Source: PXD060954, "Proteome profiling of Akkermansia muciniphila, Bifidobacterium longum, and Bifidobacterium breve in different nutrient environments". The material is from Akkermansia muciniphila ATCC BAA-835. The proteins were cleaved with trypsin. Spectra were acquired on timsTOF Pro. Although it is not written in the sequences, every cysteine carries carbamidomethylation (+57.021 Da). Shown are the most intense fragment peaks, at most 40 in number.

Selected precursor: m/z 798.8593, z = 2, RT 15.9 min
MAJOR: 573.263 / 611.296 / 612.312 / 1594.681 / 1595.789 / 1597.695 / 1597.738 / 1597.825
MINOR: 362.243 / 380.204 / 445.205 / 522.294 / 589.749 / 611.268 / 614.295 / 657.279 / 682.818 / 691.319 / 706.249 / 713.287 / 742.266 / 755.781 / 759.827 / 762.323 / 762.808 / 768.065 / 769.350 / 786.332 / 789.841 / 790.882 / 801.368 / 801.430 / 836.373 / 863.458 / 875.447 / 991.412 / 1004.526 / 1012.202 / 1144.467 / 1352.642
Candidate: EDMPNM[Oxidation]GVNAFTVR
Chance of being right: 90%
Elemental formula: C66H105N19O23S2; Monoisotopic mass: 1595.7072 Da; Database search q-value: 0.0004; Species: Akkermansia muciniphila; Observed mass: 1595.704 Da
Ions assigned:
y4+	522.294
y8+	863.458
y11++	611.296
y12+	1352.642
p-H2O++	789.841